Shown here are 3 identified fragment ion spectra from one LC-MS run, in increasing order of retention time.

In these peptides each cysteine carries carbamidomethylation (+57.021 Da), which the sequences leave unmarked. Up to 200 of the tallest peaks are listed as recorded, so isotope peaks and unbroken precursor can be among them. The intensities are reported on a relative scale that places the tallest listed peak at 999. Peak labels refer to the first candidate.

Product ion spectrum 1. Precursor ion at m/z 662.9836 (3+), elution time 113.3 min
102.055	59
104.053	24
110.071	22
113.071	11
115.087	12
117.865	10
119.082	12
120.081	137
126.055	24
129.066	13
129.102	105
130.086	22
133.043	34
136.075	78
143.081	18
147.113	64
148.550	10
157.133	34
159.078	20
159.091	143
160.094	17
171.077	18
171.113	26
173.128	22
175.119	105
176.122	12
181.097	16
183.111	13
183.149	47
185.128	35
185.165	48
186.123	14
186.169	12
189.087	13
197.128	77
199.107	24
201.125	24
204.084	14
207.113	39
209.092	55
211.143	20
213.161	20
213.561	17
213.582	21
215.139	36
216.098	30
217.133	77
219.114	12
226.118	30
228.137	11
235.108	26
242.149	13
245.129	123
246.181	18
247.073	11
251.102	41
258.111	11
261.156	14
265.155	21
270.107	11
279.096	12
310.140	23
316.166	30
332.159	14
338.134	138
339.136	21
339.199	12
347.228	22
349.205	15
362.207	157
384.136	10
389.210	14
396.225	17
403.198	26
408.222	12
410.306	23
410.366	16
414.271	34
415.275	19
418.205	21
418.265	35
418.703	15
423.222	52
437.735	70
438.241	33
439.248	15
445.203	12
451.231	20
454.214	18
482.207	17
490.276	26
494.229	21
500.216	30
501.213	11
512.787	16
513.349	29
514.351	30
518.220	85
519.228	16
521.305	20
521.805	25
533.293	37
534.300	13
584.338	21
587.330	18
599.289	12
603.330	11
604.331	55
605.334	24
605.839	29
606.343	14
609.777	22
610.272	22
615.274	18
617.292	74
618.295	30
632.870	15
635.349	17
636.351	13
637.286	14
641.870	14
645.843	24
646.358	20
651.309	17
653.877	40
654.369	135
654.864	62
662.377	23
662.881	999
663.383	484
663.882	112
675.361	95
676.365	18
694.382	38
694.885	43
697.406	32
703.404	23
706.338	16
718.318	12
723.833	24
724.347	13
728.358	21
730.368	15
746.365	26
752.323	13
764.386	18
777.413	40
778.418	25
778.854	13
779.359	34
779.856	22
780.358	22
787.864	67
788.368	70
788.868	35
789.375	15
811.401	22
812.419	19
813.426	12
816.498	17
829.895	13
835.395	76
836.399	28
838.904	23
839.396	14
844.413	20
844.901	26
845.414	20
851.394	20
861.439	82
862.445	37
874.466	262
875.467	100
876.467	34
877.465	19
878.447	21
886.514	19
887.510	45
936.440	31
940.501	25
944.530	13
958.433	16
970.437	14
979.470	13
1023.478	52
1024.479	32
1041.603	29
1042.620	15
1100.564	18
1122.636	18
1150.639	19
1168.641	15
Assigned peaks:
147.11,y1
246.18,y2
347.23,y3
418.27,y4
533.29,y5
604.33,y6
675.36,y7
835.40,y8
418.21,y8^2
936.44,y9
1023.48,y10
235.11,b2
332.16,b3
752.32,b7
851.39,b8
129.10,y1-18
130.09,y1-17
201.13,y4-17^2
207.11,a2
120.08,imm F
133.04,imm C(cam)
418.70,y8^2 M+1
534.30,y5 M+1
605.33,y6 M+1
606.34,y6 M+2
676.37,y7 M+1
836.40,y8 M+1
1024.48,y10 M+1
Putative IDs:
1) FSPFASDVISTCAADATVK | very high

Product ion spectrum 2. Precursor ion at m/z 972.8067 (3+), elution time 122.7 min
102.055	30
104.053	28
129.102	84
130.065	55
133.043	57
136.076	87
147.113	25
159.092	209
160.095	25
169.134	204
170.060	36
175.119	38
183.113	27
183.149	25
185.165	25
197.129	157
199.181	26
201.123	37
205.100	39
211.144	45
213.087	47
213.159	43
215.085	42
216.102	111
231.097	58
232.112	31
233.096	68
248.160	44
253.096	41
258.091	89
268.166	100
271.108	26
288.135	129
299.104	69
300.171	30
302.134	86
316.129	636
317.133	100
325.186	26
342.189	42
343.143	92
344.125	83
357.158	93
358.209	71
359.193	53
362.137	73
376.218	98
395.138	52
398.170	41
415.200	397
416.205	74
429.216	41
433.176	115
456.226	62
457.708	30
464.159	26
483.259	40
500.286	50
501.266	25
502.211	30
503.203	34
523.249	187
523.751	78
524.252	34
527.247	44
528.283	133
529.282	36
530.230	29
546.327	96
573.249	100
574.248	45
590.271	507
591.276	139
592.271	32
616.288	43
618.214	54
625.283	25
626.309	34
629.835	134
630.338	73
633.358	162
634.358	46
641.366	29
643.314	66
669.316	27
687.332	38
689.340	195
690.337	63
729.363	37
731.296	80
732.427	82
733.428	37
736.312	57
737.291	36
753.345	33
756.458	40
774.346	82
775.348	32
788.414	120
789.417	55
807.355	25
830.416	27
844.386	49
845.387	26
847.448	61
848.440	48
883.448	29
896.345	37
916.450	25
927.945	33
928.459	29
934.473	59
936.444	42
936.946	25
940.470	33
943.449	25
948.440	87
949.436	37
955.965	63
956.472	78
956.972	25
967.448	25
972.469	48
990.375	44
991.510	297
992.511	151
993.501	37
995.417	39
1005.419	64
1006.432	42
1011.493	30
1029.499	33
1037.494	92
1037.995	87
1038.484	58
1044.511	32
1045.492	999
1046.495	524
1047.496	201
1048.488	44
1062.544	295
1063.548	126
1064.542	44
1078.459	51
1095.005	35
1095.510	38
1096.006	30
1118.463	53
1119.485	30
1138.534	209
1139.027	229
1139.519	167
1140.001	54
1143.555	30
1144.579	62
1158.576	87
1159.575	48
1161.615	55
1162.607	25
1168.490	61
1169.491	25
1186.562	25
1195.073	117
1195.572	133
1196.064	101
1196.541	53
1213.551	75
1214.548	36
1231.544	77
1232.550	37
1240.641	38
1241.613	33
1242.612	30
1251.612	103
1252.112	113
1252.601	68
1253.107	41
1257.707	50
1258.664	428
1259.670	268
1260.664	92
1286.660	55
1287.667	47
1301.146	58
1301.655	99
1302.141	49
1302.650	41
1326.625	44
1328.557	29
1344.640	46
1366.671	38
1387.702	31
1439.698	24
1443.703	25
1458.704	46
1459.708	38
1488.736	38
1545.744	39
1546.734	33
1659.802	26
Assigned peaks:
175.12,y1
590.27,y5
689.34,y6
788.41,y7
948.44,y8
1045.49,y9
523.25,y9^2
1158.58,y10
1286.66,y11
1545.74,y14
955.97,y17^2
1037.49,y18^2
1095.01,y19^2
1138.53,y20^2
1195.07,y21^2
1251.61,y22^2
1301.15,y23^2
316.13,b2
415.20,b3
528.28,b4
641.37,b5
1143.56,b9
1458.70,b12
573.25,y5-17
1186.56,y21-17^2
927.95,b16-17^2
288.14,a2
500.29,a4
169.13,int. VP-28
183.11,int. IS-18
183.15,int. LP-28
185.17,int. VL-28
197.13,int. VP
201.12,int. IS
211.14,int. LP
213.16,int. VL
258.09,int. PC
357.16,int. PCV
456.23,int. PCVV
102.06,imm E
133.04,imm C(cam)
136.08,imm Y
159.09,imm W
160.10,imm W M+1
317.13,b2 M+1
416.21,b3 M+1
523.75,y9^2 M+1
524.25,y9^2 M+2
529.28,b4 M+1
574.25,y5-17 M+1
591.28,y5 M+1
690.34,y6 M+1
789.42,y7 M+1
949.44,y8 M+1
956.47,y17^2 M+1
956.97,y17^2 M+2
1038.00,y18^2 M+1
1046.50,y9 M+1
1047.50,y9 M+2
1095.51,y19^2 M+1
1096.01,y19^2 M+2
1139.03,y20^2 M+1
1139.52,y20^2 M+2
1159.58,y10 M+1
1195.57,y21^2 M+1
1196.06,y21^2 M+2
1252.11,y22^2 M+1
1287.67,y11 M+1
1301.66,y23^2 M+1
1459.71,b12 M+1
1546.73,y14 M+1
Putative IDs:
1) WEVLISDYHDLSGDKLPCVVPSACR | very high
Probably mixed in: MTEAPLMCAYCVTEPVAGSDVSGIQTK [z=3] - y1 147.11, b2 233.10, y2 248.16, b3 362.14, y3 376.22, b4 433.18, b5 530.23, y5 546.33, y6 633.36, b6 643.31, y7 732.43, y8 847.45, y10 991.51, b9 1005.42, y11 1062.54, y12 1161.62, b10 1168.49, y13 1258.66, y14 1387.70

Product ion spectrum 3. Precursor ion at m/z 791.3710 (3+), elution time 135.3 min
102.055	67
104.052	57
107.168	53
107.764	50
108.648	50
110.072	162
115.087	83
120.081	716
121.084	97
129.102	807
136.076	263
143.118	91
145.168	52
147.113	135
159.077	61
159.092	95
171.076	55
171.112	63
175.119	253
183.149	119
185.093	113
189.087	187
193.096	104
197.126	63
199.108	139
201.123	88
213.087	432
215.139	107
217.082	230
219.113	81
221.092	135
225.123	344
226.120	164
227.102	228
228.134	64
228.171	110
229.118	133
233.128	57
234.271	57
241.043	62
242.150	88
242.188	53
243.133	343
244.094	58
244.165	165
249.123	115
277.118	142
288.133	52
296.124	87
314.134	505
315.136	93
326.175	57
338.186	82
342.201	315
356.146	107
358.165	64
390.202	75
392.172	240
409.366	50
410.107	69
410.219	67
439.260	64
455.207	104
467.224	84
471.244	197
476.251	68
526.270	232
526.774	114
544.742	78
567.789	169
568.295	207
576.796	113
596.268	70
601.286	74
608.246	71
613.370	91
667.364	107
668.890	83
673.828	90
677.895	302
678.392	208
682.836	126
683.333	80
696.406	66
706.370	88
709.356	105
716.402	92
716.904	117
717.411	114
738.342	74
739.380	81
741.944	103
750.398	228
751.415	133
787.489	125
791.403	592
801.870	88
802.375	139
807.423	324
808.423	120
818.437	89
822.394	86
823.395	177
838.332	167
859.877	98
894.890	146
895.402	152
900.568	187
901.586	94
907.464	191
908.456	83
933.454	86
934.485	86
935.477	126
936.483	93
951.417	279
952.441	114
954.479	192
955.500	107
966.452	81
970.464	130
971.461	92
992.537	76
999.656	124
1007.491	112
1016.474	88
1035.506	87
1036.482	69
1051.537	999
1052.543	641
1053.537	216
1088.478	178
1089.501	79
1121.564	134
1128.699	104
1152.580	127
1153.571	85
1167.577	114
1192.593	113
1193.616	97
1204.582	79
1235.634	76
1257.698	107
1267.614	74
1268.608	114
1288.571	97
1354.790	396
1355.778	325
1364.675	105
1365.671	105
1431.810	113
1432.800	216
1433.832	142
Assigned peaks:
175.12,y1
392.17,y3
608.25,y5
838.33,y7
951.42,y8
1088.48,y9
544.74,y9^2
1288.57,y11
801.87,y15^2
894.89,y17^2
243.13,b2
342.20,b3
471.24,b4
933.45,b18^2
225.12,b2-18
102.06,a1
215.14,a2
110.07,imm H
802.38,y15^2 M+1
Putative IDs:
1) [Acetyl]-SLVEIADGAGETVHLTETDGCR | very high

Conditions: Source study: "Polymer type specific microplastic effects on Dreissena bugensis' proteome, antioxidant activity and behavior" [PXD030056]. The specimen is from Dreissena rostriformis bugensis. Conditions of this sample: material: digestive gland. Digestion enzyme: trypsin. Data acquired on Q Exactive HF-X.